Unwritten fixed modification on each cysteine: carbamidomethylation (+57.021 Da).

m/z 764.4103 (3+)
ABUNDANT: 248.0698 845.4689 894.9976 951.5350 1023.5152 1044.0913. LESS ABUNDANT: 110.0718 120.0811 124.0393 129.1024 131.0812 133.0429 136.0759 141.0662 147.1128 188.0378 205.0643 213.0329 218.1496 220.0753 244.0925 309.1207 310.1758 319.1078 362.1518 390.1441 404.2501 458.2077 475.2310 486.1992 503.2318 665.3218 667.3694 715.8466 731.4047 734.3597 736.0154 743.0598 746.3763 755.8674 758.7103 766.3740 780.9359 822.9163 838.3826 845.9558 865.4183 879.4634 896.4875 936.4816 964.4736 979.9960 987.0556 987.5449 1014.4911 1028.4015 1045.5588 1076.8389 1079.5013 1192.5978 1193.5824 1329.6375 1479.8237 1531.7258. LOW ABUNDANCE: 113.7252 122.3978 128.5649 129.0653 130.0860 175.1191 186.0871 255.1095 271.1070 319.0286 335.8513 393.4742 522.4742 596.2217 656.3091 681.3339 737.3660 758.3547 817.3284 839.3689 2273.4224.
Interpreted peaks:
mz,ion
147.1128,y1
310.1758,y2
667.3694,y11++
731.4047,y12++
780.9359,y13++
845.4689,y14++
894.9976,y15++
951.5350,y16++
987.0556,y17++
1044.0913,y18++
205.0643,b2
319.1078,b3
390.1441,b4
503.2318,b5
129.1024,y1-H2O
130.0860,y1-NH3
141.0662,b2-CH4SO
255.1095,b3-CH4SO
486.1992,b5-NH3
362.1518,a4
475.2310,a5
136.0759,immonium Y
Peptide call: GM(ox)NAIVEVQTQRPVSLELYK
Estimated confidence: 0.99
Mods: oxidation on M2; Chemical formula: C100H167N27O32S; Calculated mass: 2290.1991 Da; Precursor error: +4.3 ppm; Share of listed intensity explained: 36%; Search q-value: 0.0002

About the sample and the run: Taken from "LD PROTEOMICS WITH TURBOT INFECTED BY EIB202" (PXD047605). The material is from Scophthalmus maximus. Recorded for this sample: material: liver lipid droplets; time: 48 hours post-injection; treatment: PBS injection (control). Peptides were generated by digestion with trypsin. Note that the data were acquired on Q Exactive HF with HCD fragmentation.